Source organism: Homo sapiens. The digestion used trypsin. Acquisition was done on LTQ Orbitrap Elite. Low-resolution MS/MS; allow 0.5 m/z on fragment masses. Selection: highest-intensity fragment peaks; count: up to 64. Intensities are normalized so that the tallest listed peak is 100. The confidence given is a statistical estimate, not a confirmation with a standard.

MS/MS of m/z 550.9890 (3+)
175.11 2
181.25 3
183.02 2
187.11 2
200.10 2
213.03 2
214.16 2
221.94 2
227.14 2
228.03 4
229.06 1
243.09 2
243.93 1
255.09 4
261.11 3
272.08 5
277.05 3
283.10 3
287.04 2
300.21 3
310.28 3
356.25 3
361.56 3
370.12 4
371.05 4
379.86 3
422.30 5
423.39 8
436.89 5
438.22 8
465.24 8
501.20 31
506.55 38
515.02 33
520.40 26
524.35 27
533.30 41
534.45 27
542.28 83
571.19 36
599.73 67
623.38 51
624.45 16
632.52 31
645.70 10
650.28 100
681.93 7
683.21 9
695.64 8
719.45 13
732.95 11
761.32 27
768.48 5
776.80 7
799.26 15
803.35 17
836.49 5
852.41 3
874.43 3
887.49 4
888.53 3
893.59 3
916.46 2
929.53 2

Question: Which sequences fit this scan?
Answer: VNGK(+4)AGNLGGGVVTIER(+6)
Conf.: 0.99

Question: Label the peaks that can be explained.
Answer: y1 at 181.25 | y2 at 310.28 | b8(2+) at 379.86 | y3 at 423.39 | b10(2+) at 436.89 | b11(2+) at 465.24 | b12(2+) at 515.02 | y4 at 524.35 | y5 at 623.38 | y5+i at 624.45 | y15(2+) at 719.45 | y16(2+) at 776.80 | y8 at 836.49 | y9 at 893.59 | b11 at 929.53

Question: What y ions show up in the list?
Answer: y1, y2, y3, y4, y5, y8, y9, y15 and y16.

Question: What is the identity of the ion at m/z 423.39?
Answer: What appears at m/z 423.39 is y3, namely the last 3 residues (IER), charge 1+.

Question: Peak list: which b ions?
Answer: b8, b10, b11 and b12.

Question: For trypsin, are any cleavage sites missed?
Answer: None were missed.